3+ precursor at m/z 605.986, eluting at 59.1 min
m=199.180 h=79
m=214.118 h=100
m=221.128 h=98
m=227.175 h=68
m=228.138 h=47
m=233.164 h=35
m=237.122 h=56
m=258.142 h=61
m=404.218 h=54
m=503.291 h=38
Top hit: VNVQLDESPAFLVQEK
Reliability: 0.60
Competing matches: none of these 0.40
What each peak is:
b2 214.12
y2-H2O 258.14
y3 404.22
y4 503.29

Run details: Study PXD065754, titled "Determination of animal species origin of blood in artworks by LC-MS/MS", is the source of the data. The protein sample was treated with trypsin for digestion. The instrument was timsTOF HT.